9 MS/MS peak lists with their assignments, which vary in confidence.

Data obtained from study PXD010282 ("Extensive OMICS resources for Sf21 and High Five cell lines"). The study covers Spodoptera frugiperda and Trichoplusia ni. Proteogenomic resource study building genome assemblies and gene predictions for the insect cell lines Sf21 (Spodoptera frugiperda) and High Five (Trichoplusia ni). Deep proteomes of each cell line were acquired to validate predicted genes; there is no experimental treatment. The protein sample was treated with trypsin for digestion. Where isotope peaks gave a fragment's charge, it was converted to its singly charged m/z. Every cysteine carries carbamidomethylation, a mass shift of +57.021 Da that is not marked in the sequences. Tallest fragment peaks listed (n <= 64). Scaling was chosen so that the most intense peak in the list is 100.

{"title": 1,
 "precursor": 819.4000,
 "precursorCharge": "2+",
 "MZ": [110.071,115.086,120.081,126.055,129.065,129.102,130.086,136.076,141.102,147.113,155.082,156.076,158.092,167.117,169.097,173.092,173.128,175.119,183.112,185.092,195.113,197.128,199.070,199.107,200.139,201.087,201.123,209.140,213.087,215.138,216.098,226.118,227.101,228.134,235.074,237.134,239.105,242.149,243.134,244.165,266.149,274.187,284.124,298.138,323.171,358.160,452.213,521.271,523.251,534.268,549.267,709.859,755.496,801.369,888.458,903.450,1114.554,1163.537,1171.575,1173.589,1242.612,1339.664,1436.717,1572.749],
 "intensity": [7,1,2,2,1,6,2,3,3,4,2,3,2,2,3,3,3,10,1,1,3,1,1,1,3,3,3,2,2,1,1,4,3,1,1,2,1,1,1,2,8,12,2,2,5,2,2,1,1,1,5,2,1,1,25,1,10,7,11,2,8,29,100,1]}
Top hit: AEPPAGPEPGTVMEVR with an M+1 precursor
P(correct): 90%
Interpreted peaks: 1436.72: y14, 1339.66: y13, 888.46: y8, 274.19: y2, 1171.58: y11, 1114.55: y10, 175.12: y1, 1242.61: y12, 266.15: int(PPA), 549.27: y10-NH3^2, 323.17: int(PPAG), 226.12: int(PAG), 201.09: b2, 173.13: int(TV-CO), 201.12: int(TV), 173.09: a2, 195.11: int(PP), 169.10: int(PA), 227.10: int(EP), 141.10: int(PA-CO), 155.08: int(GP), 284.12: int(GPE), 452.21: int(PAGPE), 298.14: b3, 709.86: y14-H2O^2, 158.09: y1-NH3, 167.12: int(PP-CO), 199.11: int(EP-CO), 183.11: int(TV-H2O), 129.07: int(AG), 523.25: b6, 534.27: y4

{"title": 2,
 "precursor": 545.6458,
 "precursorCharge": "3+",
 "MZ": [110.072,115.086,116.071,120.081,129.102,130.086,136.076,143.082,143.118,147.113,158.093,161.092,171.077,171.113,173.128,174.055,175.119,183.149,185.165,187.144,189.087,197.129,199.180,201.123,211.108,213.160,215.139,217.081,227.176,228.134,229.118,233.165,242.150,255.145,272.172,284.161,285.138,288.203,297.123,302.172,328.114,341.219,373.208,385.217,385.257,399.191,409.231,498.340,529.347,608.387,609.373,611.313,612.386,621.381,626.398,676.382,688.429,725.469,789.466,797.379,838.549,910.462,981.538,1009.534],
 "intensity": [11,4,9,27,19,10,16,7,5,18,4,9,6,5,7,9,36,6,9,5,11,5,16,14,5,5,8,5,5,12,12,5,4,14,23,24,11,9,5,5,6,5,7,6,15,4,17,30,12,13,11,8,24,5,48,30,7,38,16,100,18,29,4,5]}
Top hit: IRDPEADIVQLLPR
P(correct): 99%
Interpreted peaks: 797.38: b7, 626.40: y5, 725.47: y6, 175.12: y1, 498.34: y4, 910.46: b8, 272.17: y2, 838.55: y7, 199.18: int(LL-CO), 385.26: y3, 255.15: y2-NH3, 201.12: int(DI-CO), 228.13: int(VQ), 229.12: int(DI), 609.37: y5-NH3, 185.17: int(IV-CO), 611.31: b5, 385.22: b3, 1009.53: b9, 227.18: int(LL), 213.16: int(IV), 341.22: int(IVQ), 158.09: y1-NH3, 242.15: int(QL), 399.19: b7^2, 981.54: a9

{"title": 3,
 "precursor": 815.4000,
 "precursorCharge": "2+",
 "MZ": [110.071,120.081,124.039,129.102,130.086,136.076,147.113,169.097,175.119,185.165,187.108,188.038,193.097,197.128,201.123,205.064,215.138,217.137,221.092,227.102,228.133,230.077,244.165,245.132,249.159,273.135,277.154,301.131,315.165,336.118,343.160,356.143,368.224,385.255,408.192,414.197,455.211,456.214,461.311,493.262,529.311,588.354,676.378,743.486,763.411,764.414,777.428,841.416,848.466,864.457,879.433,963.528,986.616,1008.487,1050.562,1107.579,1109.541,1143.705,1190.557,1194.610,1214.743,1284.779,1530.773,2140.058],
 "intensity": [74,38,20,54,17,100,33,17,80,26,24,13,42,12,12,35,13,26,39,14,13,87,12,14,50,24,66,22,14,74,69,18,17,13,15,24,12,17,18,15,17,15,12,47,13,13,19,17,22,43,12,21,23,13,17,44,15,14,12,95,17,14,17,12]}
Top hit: GYDVSGSVTSFGSPIR with an M+1 precursor
P(correct): 99%
Interpreted peaks: 136.08: Imm-Y, 1194.61: y12, 175.12: y1, 336.12: b3, 1107.58: y11, 864.46: y8, 193.10: a2, 221.09: b2, 120.08: Imm-F, 963.53: y9, 1050.56: y10, 529.31: y5, 764.41: y7 M+1, 385.26: y3, 763.41: y7, 676.38: y6

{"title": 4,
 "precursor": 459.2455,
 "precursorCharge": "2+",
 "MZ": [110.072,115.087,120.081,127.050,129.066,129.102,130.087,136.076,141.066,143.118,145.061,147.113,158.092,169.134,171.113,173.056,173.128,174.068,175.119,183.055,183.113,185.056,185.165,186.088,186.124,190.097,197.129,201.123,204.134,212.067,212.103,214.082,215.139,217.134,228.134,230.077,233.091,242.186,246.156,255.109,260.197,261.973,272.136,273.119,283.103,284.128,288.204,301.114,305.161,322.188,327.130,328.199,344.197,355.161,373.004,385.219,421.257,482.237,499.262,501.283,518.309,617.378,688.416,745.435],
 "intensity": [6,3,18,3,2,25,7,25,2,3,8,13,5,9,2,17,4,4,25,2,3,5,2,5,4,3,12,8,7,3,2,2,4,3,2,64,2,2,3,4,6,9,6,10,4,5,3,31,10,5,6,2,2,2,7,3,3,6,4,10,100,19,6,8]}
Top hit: N[Deamidated]GGAVPVFR
P(correct): 99%
Interpreted peaks: 518.31: y4, 230.08: b3, 301.11: b4, 175.12: y1, 617.38: y5, 120.08: Imm-F, 173.06: b2, 197.13: int(VP), 501.28: y4-NH3, 305.16: y2-NH3, 273.12: a4, 169.13: int(VP-CO), 745.44: y7, 145.06: a2, 688.42: y6, 158.09: y1-NH3, 186.09: int(GGA), 322.19: y2, 283.10: b4-H2O, 421.26: y3, 212.07: b3-H2O, 143.12: int(AV-CO), 344.20: int(PVF), 171.11: int(AV), 129.07: int(GA), 228.13: int(GAV)

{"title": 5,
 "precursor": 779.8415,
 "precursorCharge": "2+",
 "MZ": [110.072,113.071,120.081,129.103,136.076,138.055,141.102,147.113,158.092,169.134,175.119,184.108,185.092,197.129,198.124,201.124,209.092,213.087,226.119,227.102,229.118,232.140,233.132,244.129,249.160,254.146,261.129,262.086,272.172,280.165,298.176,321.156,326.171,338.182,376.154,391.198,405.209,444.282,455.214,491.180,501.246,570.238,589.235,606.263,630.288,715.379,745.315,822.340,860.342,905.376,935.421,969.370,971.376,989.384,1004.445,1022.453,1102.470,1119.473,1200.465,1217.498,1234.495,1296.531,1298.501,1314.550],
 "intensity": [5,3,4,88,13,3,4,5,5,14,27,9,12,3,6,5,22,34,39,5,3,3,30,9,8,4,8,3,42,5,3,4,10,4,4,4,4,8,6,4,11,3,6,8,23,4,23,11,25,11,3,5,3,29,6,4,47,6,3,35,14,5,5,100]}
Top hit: DKPDLEDDEYYR with an M+1 precursor
P(correct): 99%
Interpreted peaks: 1314.55: y10, 1102.47: y8, 226.12: b2-H2O, 1217.50: y9, 213.09: int(PD), 989.38: y7, 175.12: y1, 860.34: y6, 745.32: y5, 630.29: y4, 136.08: Imm-Y, 185.09: int(PD-CO), 501.25: y3, 326.17: int(PDL), 244.13: b2, 455.21: int(PDLE), 201.12: int(DL-CO), 227.10: b2-NH3, 158.09: y1-NH3, 1296.53: y10-H2O, 338.18: y2, 321.16: y2-NH3, 1200.47: y9-NH3, 570.24: int(PDLED), 229.12: int(DL), 971.38: y7-H2O

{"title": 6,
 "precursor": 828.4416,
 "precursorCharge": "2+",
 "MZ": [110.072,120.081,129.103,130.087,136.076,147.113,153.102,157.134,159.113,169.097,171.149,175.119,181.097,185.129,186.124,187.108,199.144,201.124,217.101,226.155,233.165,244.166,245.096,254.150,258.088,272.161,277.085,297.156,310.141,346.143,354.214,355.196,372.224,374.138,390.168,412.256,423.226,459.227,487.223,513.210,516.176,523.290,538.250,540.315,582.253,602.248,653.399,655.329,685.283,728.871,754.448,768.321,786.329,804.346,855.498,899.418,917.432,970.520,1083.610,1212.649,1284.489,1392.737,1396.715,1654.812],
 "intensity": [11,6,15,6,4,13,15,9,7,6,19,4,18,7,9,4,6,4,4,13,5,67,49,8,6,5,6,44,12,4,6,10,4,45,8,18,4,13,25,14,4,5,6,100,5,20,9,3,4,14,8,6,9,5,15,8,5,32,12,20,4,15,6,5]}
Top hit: VVPM[Oxidation]EIDTTIPAQPK with an M+1 precursor
P(correct): 95%
Interpreted peaks: 540.32: y5, 244.17: y2, 374.14: int(PM[Oxidation]E), 297.16: int(PAQ), 970.52: y9, 487.22: int(PM[Oxidation]EI), 1212.65: y11, 602.25: int(PM[Oxidation]EID), 171.15: a2, 855.50: y8, 129.10: y1-H2O, 1392.74: y13-CH4SO, 728.87: y13^2, 147.11: y1, 226.16: y2-H2O, 1083.61: y10, 355.20: y3-NH3, 653.40: y6, 754.45: y7, 390.17: int(M[Oxidation]EI), 199.14: b2, 354.21: y3-H2O, 130.09: y1-NH3, 523.29: y5-NH3, 372.22: y3

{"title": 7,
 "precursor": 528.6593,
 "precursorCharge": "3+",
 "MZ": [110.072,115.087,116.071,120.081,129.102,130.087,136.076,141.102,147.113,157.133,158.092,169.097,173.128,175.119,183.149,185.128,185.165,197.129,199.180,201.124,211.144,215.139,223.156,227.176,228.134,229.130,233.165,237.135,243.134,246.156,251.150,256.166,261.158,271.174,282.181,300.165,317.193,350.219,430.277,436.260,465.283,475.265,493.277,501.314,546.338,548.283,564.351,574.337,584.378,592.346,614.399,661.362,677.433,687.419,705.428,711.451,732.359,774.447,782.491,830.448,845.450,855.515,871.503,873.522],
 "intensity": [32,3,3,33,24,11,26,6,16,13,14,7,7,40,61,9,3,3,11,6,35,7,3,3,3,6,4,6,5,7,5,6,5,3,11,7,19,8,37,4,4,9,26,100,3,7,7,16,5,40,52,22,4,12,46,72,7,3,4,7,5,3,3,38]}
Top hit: ELLHVLPAPLALAAR
P(correct): 99%
Interpreted peaks: 501.31: y5, 711.45: y7, 183.15: int(LP-CO), 614.40: y6, 705.43: b6, 592.35: b5, 175.12: y1, 873.52: b8, 430.28: y4, 211.14: int(LP), 110.07: Imm-H, 493.28: b4, 317.19: y3, 574.34: b5-H2O, 158.09: y1-NH3, 157.13: int(LA-CO), 687.42: b6-H2O, 199.18: int(LL-CO), 282.18: int(LPA), 185.13: int(LA), 475.27: b4-H2O, 350.22: int(LHV), 246.16: y2, 215.14: a2, 300.17: y3-NH3, 564.35: a5, 169.10: int(PA), 141.10: int(PA-CO), 256.17: int(ALA), 229.13: y2-NH3, 237.14: int(HV), 243.13: b2, 251.15: int(LH), 465.28: a4, 677.43: a6, 782.49: y8, 227.18: int(LL), 223.16: int(LH-CO), 855.52: b8-H2O

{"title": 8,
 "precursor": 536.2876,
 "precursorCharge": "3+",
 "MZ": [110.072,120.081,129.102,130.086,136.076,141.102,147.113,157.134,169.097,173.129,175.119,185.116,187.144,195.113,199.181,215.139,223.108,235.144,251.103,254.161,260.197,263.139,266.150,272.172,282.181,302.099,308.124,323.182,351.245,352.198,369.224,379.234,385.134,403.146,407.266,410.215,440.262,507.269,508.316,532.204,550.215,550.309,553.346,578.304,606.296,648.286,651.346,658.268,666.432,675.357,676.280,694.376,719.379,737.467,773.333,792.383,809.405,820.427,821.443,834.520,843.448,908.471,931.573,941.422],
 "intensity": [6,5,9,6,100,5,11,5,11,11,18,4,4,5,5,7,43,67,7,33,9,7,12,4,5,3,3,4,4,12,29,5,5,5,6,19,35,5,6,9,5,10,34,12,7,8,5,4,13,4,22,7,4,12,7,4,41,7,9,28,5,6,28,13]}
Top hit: RPSS[Phospho]PAPPAILAPPR
P(correct): 65%
Next best: RPS[Phospho]SPAPPAILAPPR (prob. 35%)
The peaks do not settle the modification site.
Interpreted peaks, taking the likeliest candidate: 440.26: y4, 553.35: y5, 254.16: b2, 369.22: y3, 931.57: y9, 834.52: y8, 676.28: b6, 410.22: b4-H3PO4, 175.12: y1, 666.43: y6, 941.42: b9, 352.20: y3-NH3, 578.30: b6-H3PO4, 266.15: int(PAP), 737.47: y7, 169.10: int(PA), 648.29: a6, 773.33: b7, 141.10: int(PA-CO), 195.11: int(PP), 282.18: int(PAI), 843.45: b9-H3PO4, 507.27: b5-H3PO4, 379.23: int(PPAI), 658.27: b6-H2O, 185.12: y3^2, 272.17: y2, 675.36: b7-H3PO4, 323.18: b3-H2O

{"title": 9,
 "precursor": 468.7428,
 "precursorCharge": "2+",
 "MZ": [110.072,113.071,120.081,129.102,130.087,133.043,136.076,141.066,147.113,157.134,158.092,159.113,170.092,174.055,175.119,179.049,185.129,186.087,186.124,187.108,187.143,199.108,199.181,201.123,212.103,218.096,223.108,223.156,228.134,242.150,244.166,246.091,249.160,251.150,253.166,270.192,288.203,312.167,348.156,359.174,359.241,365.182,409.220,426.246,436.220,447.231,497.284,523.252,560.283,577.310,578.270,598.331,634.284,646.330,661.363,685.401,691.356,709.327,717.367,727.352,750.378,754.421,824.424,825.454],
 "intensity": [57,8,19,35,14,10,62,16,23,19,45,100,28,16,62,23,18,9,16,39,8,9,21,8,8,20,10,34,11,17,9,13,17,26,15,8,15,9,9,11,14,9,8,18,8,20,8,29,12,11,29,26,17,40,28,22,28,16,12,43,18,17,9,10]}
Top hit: SVVQSAW[Dioxidation]K
P(correct): 90%
Interpreted peaks: 159.11: a2, 187.11: b2, 129.10: y1-H2O, 523.25: y4, 147.11: y1, 750.38: y6, 634.28: y5-NH3, 130.09: y1-NH3, 348.16: y2-NH3, 365.18: y2, 436.22: y3